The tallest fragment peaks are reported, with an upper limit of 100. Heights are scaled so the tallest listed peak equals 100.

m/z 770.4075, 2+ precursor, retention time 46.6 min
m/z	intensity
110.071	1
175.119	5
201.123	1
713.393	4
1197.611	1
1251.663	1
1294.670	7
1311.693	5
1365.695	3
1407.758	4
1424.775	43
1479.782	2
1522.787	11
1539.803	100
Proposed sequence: DLPNNRELYIHR
Estimated confidence: probable, 90%
Close rivals: -
Chemical formula: C67H106N22O20
Backbone bonds with an ion: 3 of 11
Organism: Homo sapiens
Measured neutral mass: 1538.800 Da
Order not fixed by the main ion series: P3-H11
Labelled peaks:
* 175.119 = y1
* 1311.693 = y10
* 1424.775 = y11
* 1365.695 = b11
* 1197.611 = y9-17
* 1294.670 = y10-17
* 1407.758 = y11-17
* 201.123 = a2
* 1539.803 = precursor
* 110.071 = H immonium

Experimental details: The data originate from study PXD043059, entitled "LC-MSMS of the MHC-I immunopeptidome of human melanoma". Origin (species): Homo sapiens. Sample details: extract: MHC class I immunoprecipitated peptides. Enzyme: none (no digestion step). The instrument used was orbitrap.